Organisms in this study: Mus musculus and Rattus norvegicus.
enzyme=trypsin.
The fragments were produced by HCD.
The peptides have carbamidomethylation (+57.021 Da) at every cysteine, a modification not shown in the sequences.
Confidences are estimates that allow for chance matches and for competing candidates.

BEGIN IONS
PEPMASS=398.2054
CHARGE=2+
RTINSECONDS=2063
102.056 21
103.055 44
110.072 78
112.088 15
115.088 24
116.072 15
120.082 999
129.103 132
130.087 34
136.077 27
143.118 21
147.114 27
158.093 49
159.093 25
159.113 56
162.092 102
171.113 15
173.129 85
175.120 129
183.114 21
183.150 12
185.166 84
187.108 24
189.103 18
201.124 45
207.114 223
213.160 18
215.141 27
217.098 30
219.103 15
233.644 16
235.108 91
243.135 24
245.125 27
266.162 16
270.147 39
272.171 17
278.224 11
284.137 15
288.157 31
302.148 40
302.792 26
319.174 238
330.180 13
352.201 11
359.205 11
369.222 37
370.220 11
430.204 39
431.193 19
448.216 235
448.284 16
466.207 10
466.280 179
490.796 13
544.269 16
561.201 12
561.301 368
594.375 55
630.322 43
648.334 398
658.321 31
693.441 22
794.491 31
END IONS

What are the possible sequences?
1. FSLEGSR [firm, 99%]

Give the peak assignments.
102.056 [imm(E)], 112.088 [imm(R-NH3)], 120.082 [imm(F)], 158.093 [y_1-NH3], 173.129 [int. SL-CO], 175.120 [y_1], 183.114 [int. SL-H2O], 201.124 [int. SL], 207.114 [a_2], 215.141 [int. LE-CO], 217.098 [b_2-H2O], 235.108 [b_2], 243.135 [int. LE], 245.125 [y_2-NH3], 302.148 [y_3-NH3], 319.174 [y_3], 330.180 [b_3-H2O], 430.204 [y_4-H2O], 431.193 [y_4-NH3], 448.216 [y_4], 544.269 [y_5-NH3], 561.301 [y_5], 630.322 [y_6-H2O], 648.334 [y_6]
Another precursor seems to contribute: VISVTVKPPPR (3+), giving 213.160 [b_2], 272.171 [y_2], 466.280 [y_4], 594.375 [y_5], 693.441 [y_6], 794.491 [y_7]